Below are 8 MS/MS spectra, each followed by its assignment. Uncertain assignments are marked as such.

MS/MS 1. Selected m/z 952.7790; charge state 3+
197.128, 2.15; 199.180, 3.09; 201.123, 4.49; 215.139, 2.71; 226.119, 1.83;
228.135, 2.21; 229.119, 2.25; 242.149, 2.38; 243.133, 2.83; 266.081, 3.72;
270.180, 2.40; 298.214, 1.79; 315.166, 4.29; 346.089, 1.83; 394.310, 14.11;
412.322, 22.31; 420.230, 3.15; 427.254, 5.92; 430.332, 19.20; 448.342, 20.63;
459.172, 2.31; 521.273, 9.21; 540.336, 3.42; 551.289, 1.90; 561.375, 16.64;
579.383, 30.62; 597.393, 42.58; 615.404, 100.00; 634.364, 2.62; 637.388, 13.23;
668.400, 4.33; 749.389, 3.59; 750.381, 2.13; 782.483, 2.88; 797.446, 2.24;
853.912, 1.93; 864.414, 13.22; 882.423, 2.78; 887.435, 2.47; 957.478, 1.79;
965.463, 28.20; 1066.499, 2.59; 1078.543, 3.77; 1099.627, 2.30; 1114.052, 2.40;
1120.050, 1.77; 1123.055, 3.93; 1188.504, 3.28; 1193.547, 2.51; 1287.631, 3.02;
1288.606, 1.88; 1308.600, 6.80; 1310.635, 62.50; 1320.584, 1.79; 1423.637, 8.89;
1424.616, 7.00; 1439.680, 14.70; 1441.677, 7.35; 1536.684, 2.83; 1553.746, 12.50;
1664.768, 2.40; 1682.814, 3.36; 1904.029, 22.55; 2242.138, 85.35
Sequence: SLNLC[+57.0215]GLEC[+57.0215]SALLDDDITDDITC[+57.0215]LK with an M+2 precursor
Confidence: 0.90
Intensity explained: 14%
Bonds covered: 13 of 24
Ions assigned:
197.128, 2.15 "unknown"; 199.180, 3.09 "unknown"; 201.123, 4.49 "b2+"; 215.139, 2.71 "unknown"; 226.119, 1.83 "unknown";
228.135, 2.21 "unknown"; 229.119, 2.25 "unknown"; 242.149, 2.38 "unknown"; 243.133, 2.83 "unknown"; 266.081, 3.72 "unknown";
270.180, 2.40 "unknown"; 298.214, 1.79 "unknown"; 315.166, 4.29 "b3+"; 346.089, 1.83 "unknown"; 394.310, 14.11 "unknown";
412.322, 22.31 "unknown"; 420.230, 3.15 "y3+"; 427.254, 5.92 "unknown"; 430.332, 19.20 "unknown"; 448.342, 20.63 "unknown";
459.172, 2.31 "unknown"; 521.273, 9.21 "y4+"; 540.336, 3.42 "unknown"; 551.289, 1.90 "unknown"; 561.375, 16.64 "unknown";
579.383, 30.62 "unknown"; 597.393, 42.58 "unknown"; 615.404, 100.00 "unknown"; 634.364, 2.62 "y5+"; 637.388, 13.23 "unknown";
668.400, 4.33 "unknown"; 749.389, 3.59 "y6+"; 750.381, 2.13 "unknown"; 782.483, 2.88 "unknown"; 797.446, 2.24 "unknown";
853.912, 1.93 "unknown"; 864.414, 13.22 "y7+"; 882.423, 2.78 "unknown"; 887.435, 2.47 "b8+"; 957.478, 1.79 "unknown";
965.463, 28.20 "y8+"; 1066.499, 2.59 "unknown"; 1078.543, 3.77 "y9+"; 1099.627, 2.30 "unknown"; 1114.052, 2.40 "unknown";
1120.050, 1.77 "unknown"; 1123.055, 3.93 "unknown"; 1188.504, 3.28 "b11-NH3+"; 1193.547, 2.51 "unknown"; 1287.631, 3.02 "unknown";
1288.606, 1.88 "unknown"; 1308.600, 6.80 "y11+"; 1310.635, 62.50 "unknown"; 1320.584, 1.79 "unknown"; 1423.637, 8.89 "y12+";
1424.616, 7.00 "unknown"; 1439.680, 14.70 "unknown"; 1441.677, 7.35 "unknown"; 1536.684, 2.83 "y13+"; 1553.746, 12.50 "unknown";
1664.768, 2.40 "unknown"; 1682.814, 3.36 "unknown"; 1904.029, 22.55 "unknown"; 2242.138, 85.35 "unknown"

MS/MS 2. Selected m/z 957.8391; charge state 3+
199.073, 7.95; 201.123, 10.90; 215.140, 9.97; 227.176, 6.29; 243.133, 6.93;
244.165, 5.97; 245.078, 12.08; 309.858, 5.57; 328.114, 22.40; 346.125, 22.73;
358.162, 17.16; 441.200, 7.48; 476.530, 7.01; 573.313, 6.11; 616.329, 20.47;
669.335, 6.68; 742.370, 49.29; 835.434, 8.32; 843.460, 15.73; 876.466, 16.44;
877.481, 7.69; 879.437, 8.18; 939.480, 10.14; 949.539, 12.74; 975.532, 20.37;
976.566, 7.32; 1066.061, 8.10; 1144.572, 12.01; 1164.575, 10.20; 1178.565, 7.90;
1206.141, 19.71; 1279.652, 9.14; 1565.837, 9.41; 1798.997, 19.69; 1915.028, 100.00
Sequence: ESELPVSYLSSISSLIVWHPANPSEK with an M+2 precursor
Confidence: 0.60
Ions assigned:
199.073, 7.95 "b2-H2O+"; 201.123, 10.90 "unknown"; 215.140, 9.97 "unknown"; 227.176, 6.29 "unknown"; 243.133, 6.93 "unknown";
244.165, 5.97 "unknown"; 245.078, 12.08 "unknown"; 309.858, 5.57 "unknown"; 328.114, 22.40 "b3-H2O+"; 346.125, 22.73 "b3+";
358.162, 17.16 "unknown"; 441.200, 7.48 "b4-H2O+"; 476.530, 7.01 "unknown"; 573.313, 6.11 "unknown"; 616.329, 20.47 "unknown";
669.335, 6.68 "unknown"; 742.370, 49.29 "b7+"; 835.434, 8.32 "unknown"; 843.460, 15.73 "unknown"; 876.466, 16.44 "unknown";
877.481, 7.69 "unknown"; 879.437, 8.18 "y8+"; 939.480, 10.14 "unknown"; 949.539, 12.74 "unknown"; 975.532, 20.37 "unknown";
976.566, 7.32 "unknown"; 1066.061, 8.10 "unknown"; 1144.572, 12.01 "unknown"; 1164.575, 10.20 "y10+"; 1178.565, 7.90 "unknown";
1206.141, 19.71 "y22++"; 1279.652, 9.14 "unknown"; 1565.837, 9.41 "unknown"; 1798.997, 19.69 "unknown"; 1915.028, 100.00 "unknown"

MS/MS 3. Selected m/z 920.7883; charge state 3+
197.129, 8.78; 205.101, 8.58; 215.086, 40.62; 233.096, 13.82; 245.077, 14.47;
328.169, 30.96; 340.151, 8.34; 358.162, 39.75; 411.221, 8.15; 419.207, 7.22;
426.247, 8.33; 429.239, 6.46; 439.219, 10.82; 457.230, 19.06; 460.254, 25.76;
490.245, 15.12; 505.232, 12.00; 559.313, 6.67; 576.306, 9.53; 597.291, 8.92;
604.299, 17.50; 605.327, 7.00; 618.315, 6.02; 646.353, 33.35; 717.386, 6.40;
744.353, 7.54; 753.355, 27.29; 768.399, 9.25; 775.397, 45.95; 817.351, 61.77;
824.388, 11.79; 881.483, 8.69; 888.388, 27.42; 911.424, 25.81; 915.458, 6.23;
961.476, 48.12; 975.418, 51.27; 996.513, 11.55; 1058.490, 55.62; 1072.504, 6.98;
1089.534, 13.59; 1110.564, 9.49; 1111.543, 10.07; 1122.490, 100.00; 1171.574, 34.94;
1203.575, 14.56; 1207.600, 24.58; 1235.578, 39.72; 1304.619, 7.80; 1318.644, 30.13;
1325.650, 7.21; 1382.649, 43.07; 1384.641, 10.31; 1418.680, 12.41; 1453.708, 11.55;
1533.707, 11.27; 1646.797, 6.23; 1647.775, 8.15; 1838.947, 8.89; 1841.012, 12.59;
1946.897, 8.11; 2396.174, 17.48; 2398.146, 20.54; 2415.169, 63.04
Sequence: MTLPVVATHYLDNTNQWESVGIDR with an M+1 precursor
Confidence: 0.99
Intensity explained: 29%
Bonds covered: 14 of 23
Ions assigned:
197.129, 8.78 "unknown"; 205.101, 8.58 "a2+"; 215.086, 40.62 "b2-H2O+"; 233.096, 13.82 "b2+"; 245.077, 14.47 "unknown";
328.169, 30.96 "b3-H2O+"; 340.151, 8.34 "unknown"; 358.162, 39.75 "unknown"; 411.221, 8.15 "unknown"; 419.207, 7.22 "unknown";
426.247, 8.33 "unknown"; 429.239, 6.46 "unknown"; 439.219, 10.82 "unknown"; 457.230, 19.06 "unknown"; 460.254, 25.76 "y4+";
490.245, 15.12 "unknown"; 505.232, 12.00 "unknown"; 559.313, 6.67 "y5+"; 576.306, 9.53 "unknown"; 597.291, 8.92 "unknown";
604.299, 17.50 "unknown"; 605.327, 7.00 "unknown"; 618.315, 6.02 "unknown"; 646.353, 33.35 "y6+"; 717.386, 6.40 "unknown";
744.353, 7.54 "unknown"; 753.355, 27.29 "unknown"; 768.399, 9.25 "unknown"; 775.397, 45.95 "y7+"; 817.351, 61.77 "unknown";
824.388, 11.79 "unknown"; 881.483, 8.69 "unknown"; 888.388, 27.42 "unknown"; 911.424, 25.81 "unknown"; 915.458, 6.23 "unknown";
961.476, 48.12 "y8+"; 975.418, 51.27 "unknown"; 996.513, 11.55 "unknown"; 1058.490, 55.62 "unknown"; 1072.504, 6.98 "y9-NH3+";
1089.534, 13.59 "y9+"; 1110.564, 9.49 "unknown"; 1111.543, 10.07 "unknown"; 1122.490, 100.00 "unknown"; 1171.574, 34.94 "unknown";
1203.575, 14.56 "y10+"; 1207.600, 24.58 "y21++"; 1235.578, 39.72 "unknown"; 1304.619, 7.80 "y11+"; 1318.644, 30.13 "unknown";
1325.650, 7.21 "unknown"; 1382.649, 43.07 "unknown"; 1384.641, 10.31 "unknown"; 1418.680, 12.41 "y12+"; 1453.708, 11.55 "unknown";
1533.707, 11.27 "y13+"; 1646.797, 6.23 "y14+"; 1647.775, 8.15 "unknown"; 1838.947, 8.89 "unknown"; 1841.012, 12.59 "unknown";
1946.897, 8.11 "y16+"; 2396.174, 17.48 "y21-H2O+"; 2398.146, 20.54 "unknown"; 2415.169, 63.04 "unknown"

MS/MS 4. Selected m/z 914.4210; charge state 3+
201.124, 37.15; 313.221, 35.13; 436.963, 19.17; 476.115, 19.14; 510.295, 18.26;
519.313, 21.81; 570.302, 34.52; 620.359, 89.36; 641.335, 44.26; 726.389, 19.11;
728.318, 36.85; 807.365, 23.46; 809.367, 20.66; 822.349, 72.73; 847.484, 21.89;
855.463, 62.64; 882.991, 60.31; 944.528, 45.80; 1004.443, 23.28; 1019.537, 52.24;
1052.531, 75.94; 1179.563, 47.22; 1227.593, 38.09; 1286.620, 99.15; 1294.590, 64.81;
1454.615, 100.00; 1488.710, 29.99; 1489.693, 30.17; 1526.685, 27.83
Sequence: IAGVKPEDAGNYAC[+57.0215]DC[+57.0215]GDNITTASIK with an M+1 precursor
Confidence: 0.90
Intensity explained: 48%
Bonds covered: 8 of 25
Ions assigned:
201.124, 37.15 "y4-NH3++"; 313.221, 35.13 "unknown"; 436.963, 19.17 "unknown"; 476.115, 19.14 "unknown"; 510.295, 18.26 "unknown";
519.313, 21.81 "y5+"; 570.302, 34.52 "unknown"; 620.359, 89.36 "y6+"; 641.335, 44.26 "unknown"; 726.389, 19.11 "unknown";
728.318, 36.85 "unknown"; 807.365, 23.46 "unknown"; 809.367, 20.66 "unknown"; 822.349, 72.73 "unknown"; 847.484, 21.89 "y8+";
855.463, 62.64 "unknown"; 882.991, 60.31 "unknown"; 944.528, 45.80 "unknown"; 1004.443, 23.28 "unknown"; 1019.537, 52.24 "y10+";
1052.531, 75.94 "b11+"; 1179.563, 47.22 "y11+"; 1227.593, 38.09 "unknown"; 1286.620, 99.15 "b13+"; 1294.590, 64.81 "y12+";
1454.615, 100.00 "y13+"; 1488.710, 29.99 "unknown"; 1489.693, 30.17 "unknown"; 1526.685, 27.83 "unknown"

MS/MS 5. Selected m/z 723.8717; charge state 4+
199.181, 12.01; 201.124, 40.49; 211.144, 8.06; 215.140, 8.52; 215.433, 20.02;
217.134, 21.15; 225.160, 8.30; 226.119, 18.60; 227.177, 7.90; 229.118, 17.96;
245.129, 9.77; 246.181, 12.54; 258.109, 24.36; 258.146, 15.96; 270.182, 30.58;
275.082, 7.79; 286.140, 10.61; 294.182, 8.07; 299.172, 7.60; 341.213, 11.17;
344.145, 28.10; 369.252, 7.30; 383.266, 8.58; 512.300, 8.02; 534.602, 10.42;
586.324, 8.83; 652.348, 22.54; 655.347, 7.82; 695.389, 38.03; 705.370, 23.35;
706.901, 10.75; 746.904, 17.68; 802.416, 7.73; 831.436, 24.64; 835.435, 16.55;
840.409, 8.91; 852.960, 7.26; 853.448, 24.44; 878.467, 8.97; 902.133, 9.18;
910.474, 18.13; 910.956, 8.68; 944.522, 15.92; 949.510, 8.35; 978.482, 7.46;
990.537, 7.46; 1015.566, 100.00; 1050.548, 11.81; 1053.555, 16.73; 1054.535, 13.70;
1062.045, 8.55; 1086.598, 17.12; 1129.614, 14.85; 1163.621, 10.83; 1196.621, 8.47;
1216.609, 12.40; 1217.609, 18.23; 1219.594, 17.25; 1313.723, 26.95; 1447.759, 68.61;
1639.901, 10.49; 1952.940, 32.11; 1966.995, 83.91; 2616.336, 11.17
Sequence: STSPQWDEALHFLIHNPTEDTLIVK with an M+1 precursor
Confidence: 0.60
Ions assigned:
199.181, 12.01 "unknown"; 201.124, 40.49 "unknown"; 211.144, 8.06 "unknown"; 215.140, 8.52 "unknown"; 215.433, 20.02 "unknown";
217.134, 21.15 "unknown"; 225.160, 8.30 "unknown"; 226.119, 18.60 "unknown"; 227.177, 7.90 "unknown"; 229.118, 17.96 "unknown";
245.129, 9.77 "unknown"; 246.181, 12.54 "y2+"; 258.109, 24.36 "b3-H2O+"; 258.146, 15.96 "unknown"; 270.182, 30.58 "unknown";
275.082, 7.79 "unknown"; 286.140, 10.61 "unknown"; 294.182, 8.07 "unknown"; 299.172, 7.60 "unknown"; 341.213, 11.17 "unknown";
344.145, 28.10 "unknown"; 369.252, 7.30 "unknown"; 383.266, 8.58 "unknown"; 512.300, 8.02 "unknown"; 534.602, 10.42 "unknown";
586.324, 8.83 "unknown"; 652.348, 22.54 "unknown"; 655.347, 7.82 "unknown"; 695.389, 38.03 "unknown"; 705.370, 23.35 "unknown";
706.901, 10.75 "unknown"; 746.904, 17.68 "unknown"; 802.416, 7.73 "unknown"; 831.436, 24.64 "unknown"; 835.435, 16.55 "unknown";
840.409, 8.91 "unknown"; 852.960, 7.26 "unknown"; 853.448, 24.44 "unknown"; 878.467, 8.97 "unknown"; 902.133, 9.18 "unknown";
910.474, 18.13 "unknown"; 910.956, 8.68 "unknown"; 944.522, 15.92 "unknown"; 949.510, 8.35 "unknown"; 978.482, 7.46 "unknown";
990.537, 7.46 "unknown"; 1015.566, 100.00 "y9+"; 1050.548, 11.81 "unknown"; 1053.555, 16.73 "unknown"; 1054.535, 13.70 "unknown";
1062.045, 8.55 "unknown"; 1086.598, 17.12 "unknown"; 1129.614, 14.85 "y10+"; 1163.621, 10.83 "unknown"; 1196.621, 8.47 "unknown";
1216.609, 12.40 "unknown"; 1217.609, 18.23 "unknown"; 1219.594, 17.25 "unknown"; 1313.723, 26.95 "unknown"; 1447.759, 68.61 "unknown";
1639.901, 10.49 "y14+"; 1952.940, 32.11 "unknown"; 1966.995, 83.91 "unknown"; 2616.336, 11.17 "y22+"

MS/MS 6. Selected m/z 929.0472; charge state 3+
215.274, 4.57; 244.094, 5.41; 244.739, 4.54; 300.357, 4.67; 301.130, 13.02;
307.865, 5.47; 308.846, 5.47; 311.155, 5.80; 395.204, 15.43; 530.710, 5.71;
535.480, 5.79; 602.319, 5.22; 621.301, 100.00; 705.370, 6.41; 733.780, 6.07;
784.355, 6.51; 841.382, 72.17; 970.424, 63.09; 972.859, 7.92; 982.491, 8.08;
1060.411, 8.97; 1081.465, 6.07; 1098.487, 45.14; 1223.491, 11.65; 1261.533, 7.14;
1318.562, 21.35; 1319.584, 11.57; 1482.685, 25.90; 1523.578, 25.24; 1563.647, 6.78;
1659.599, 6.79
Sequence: YHHEGYSEGYNEGYQEGYPEGYR with an M+1 precursor
Confidence: 0.98
Intensity explained: 79%
Bonds covered: 11 of 22
Ions assigned:
215.274, 4.57 "unknown"; 244.094, 5.41 "int NE"; 244.739, 4.54 "unknown"; 300.357, 4.67 "unknown"; 301.130, 13.02 "b2+";
307.865, 5.47 "unknown"; 308.846, 5.47 "unknown"; 311.155, 5.80 "y5++"; 395.204, 15.43 "y3+"; 530.710, 5.71 "b9++";
535.480, 5.79 "unknown"; 602.319, 5.22 "unknown"; 621.301, 100.00 "y5+"; 705.370, 6.41 "unknown"; 733.780, 6.07 "b12++";
784.355, 6.51 "y6+"; 841.382, 72.17 "y7+"; 970.424, 63.09 "y8+"; 972.859, 7.92 "unknown"; 982.491, 8.08 "unknown";
1060.411, 8.97 "b9+"; 1081.465, 6.07 "y9-NH3+"; 1098.487, 45.14 "y9+"; 1223.491, 11.65 "b10+"; 1261.533, 7.14 "y10+";
1318.562, 21.35 "y11+"; 1319.584, 11.57 "unknown"; 1482.685, 25.90 "unknown"; 1523.578, 25.24 "b13+"; 1563.647, 6.78 "unknown";
1659.599, 6.79 "unknown"

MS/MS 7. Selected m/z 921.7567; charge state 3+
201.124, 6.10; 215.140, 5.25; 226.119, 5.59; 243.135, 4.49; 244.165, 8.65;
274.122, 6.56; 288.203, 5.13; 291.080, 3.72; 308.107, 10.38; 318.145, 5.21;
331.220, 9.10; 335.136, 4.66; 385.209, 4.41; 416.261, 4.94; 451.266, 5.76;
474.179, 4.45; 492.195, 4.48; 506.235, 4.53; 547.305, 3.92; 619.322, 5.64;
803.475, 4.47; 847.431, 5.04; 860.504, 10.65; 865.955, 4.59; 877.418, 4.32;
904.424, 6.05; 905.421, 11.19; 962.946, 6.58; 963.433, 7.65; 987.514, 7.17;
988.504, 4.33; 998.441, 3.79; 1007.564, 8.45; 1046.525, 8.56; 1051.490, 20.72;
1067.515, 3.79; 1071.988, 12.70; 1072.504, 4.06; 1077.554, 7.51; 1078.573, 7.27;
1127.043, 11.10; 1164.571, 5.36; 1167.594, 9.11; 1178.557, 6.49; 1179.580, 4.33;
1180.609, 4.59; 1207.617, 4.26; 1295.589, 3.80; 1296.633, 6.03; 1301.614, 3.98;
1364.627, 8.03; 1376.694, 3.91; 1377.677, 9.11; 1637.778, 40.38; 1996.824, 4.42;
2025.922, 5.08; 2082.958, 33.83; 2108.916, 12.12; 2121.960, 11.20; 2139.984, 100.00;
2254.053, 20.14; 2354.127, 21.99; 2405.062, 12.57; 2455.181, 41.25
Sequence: FC[+57.0215]TTLGGTTADTMC[+57.0215]PILEFEADRR with an M+1 precursor
Confidence: 0.90
Intensity explained: 50%
Bonds covered: 9 of 23
Ions assigned:
201.124, 6.10 "unknown"; 215.140, 5.25 "int TL"; 226.119, 5.59 "unknown"; 243.135, 4.49 "int LE"; 244.165, 8.65 "unknown";
274.122, 6.56 "unknown"; 288.203, 5.13 "unknown"; 291.080, 3.72 "unknown"; 308.107, 10.38 "b2+"; 318.145, 5.21 "unknown";
331.220, 9.10 "y2+"; 335.136, 4.66 "unknown"; 385.209, 4.41 "unknown"; 416.261, 4.94 "unknown"; 451.266, 5.76 "unknown";
474.179, 4.45 "unknown"; 492.195, 4.48 "b4-H2O+"; 506.235, 4.53 "unknown"; 547.305, 3.92 "unknown"; 619.322, 5.64 "unknown";
803.475, 4.47 "unknown"; 847.431, 5.04 "unknown"; 860.504, 10.65 "unknown"; 865.955, 4.59 "unknown"; 877.418, 4.32 "unknown";
904.424, 6.05 "y7-H2O+"; 905.421, 11.19 "y7-NH3+"; 962.946, 6.58 "y16++"; 963.433, 7.65 "unknown"; 987.514, 7.17 "unknown";
988.504, 4.33 "unknown"; 998.441, 3.79 "unknown"; 1007.564, 8.45 "unknown"; 1046.525, 8.56 "unknown"; 1051.490, 20.72 "unknown";
1067.515, 3.79 "unknown"; 1071.988, 12.70 "unknown"; 1072.504, 4.06 "unknown"; 1077.554, 7.51 "unknown"; 1078.573, 7.27 "unknown";
1127.043, 11.10 "y20++"; 1164.571, 5.36 "unknown"; 1167.594, 9.11 "unknown"; 1178.557, 6.49 "unknown"; 1179.580, 4.33 "unknown";
1180.609, 4.59 "unknown"; 1207.617, 4.26 "unknown"; 1295.589, 3.80 "unknown"; 1296.633, 6.03 "unknown"; 1301.614, 3.98 "unknown";
1364.627, 8.03 "unknown"; 1376.694, 3.91 "unknown"; 1377.677, 9.11 "unknown"; 1637.778, 40.38 "y13+"; 1996.824, 4.42 "unknown";
2025.922, 5.08 "y17+"; 2082.958, 33.83 "y18+"; 2108.916, 12.12 "unknown"; 2121.960, 11.20 "y19-H2O+"; 2139.984, 100.00 "y19+";
2254.053, 20.14 "unknown"; 2354.127, 21.99 "y21+"; 2405.062, 12.57 "unknown"; 2455.181, 41.25 "y22+"

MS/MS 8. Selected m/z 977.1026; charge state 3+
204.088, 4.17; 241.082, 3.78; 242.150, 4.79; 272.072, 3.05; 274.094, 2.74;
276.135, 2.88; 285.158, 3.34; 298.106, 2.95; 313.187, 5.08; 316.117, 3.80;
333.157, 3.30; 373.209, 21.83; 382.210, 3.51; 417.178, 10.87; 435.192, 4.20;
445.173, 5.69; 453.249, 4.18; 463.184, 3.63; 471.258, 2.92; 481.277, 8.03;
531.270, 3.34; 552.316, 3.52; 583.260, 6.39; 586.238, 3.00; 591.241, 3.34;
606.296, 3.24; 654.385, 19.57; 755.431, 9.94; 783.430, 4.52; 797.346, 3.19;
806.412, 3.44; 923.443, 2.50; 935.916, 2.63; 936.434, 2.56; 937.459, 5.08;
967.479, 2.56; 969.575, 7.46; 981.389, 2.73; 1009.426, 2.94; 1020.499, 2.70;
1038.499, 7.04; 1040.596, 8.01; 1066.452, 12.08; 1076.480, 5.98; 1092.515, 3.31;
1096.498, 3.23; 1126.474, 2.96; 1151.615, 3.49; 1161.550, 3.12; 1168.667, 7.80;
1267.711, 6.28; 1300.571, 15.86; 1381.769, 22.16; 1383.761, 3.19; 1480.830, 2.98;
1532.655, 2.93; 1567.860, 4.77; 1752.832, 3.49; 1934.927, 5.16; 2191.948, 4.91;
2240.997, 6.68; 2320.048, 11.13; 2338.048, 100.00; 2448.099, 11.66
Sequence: EEGFQPGGGSLHSIMTPHGPDVDC[+57.0215]FEK with an M+1 precursor
Confidence: 0.90
Intensity explained: 45%
Bonds covered: 11 of 26
Ions assigned:
204.088, 4.17 "unknown"; 241.082, 3.78 "b2-H2O+"; 242.150, 4.79 "unknown"; 272.072, 3.05 "unknown"; 274.094, 2.74 "unknown";
276.135, 2.88 "int FQ"; 285.158, 3.34 "unknown"; 298.106, 2.95 "b3-H2O+"; 313.187, 5.08 "unknown"; 316.117, 3.80 "b3+";
333.157, 3.30 "int GFQ"; 373.209, 21.83 "unknown"; 382.210, 3.51 "unknown"; 417.178, 10.87 "unknown"; 435.192, 4.20 "unknown";
445.173, 5.69 "b4-H2O+"; 453.249, 4.18 "unknown"; 463.184, 3.63 "b4+"; 471.258, 2.92 "unknown"; 481.277, 8.03 "unknown";
531.270, 3.34 "unknown"; 552.316, 3.52 "unknown"; 583.260, 6.39 "y4+"; 586.238, 3.00 "unknown"; 591.241, 3.34 "b5+";
606.296, 3.24 "unknown"; 654.385, 19.57 "unknown"; 755.431, 9.94 "unknown"; 783.430, 4.52 "unknown"; 797.346, 3.19 "y6+";
806.412, 3.44 "unknown"; 923.443, 2.50 "unknown"; 935.916, 2.63 "unknown"; 936.434, 2.56 "unknown"; 937.459, 5.08 "unknown";
967.479, 2.56 "unknown"; 969.575, 7.46 "unknown"; 981.389, 2.73 "unknown"; 1009.426, 2.94 "y8+"; 1020.499, 2.70 "unknown";
1038.499, 7.04 "unknown"; 1040.596, 8.01 "unknown"; 1066.452, 12.08 "y9+"; 1076.480, 5.98 "unknown"; 1092.515, 3.31 "y20++";
1096.498, 3.23 "unknown"; 1126.474, 2.96 "unknown"; 1151.615, 3.49 "unknown"; 1161.550, 3.12 "unknown"; 1168.667, 7.80 "unknown";
1267.711, 6.28 "unknown"; 1300.571, 15.86 "y11+"; 1381.769, 22.16 "unknown"; 1383.761, 3.19 "unknown"; 1480.830, 2.98 "unknown";
1532.655, 2.93 "y13+"; 1567.860, 4.77 "unknown"; 1752.832, 3.49 "unknown"; 1934.927, 5.16 "unknown"; 2191.948, 4.91 "unknown";
2240.997, 6.68 "y21+"; 2320.048, 11.13 "y22-H2O+"; 2338.048, 100.00 "y22+"; 2448.099, 11.66 "y23-H2O+"

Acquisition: The sample is from Danio rerio. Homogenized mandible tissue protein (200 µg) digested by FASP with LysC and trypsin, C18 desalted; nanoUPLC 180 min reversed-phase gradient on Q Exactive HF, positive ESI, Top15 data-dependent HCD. Proteolysis was carried out with trypsin. Measured on Q Exactive HF. Note that fragments of known charge are reported as if singly charged.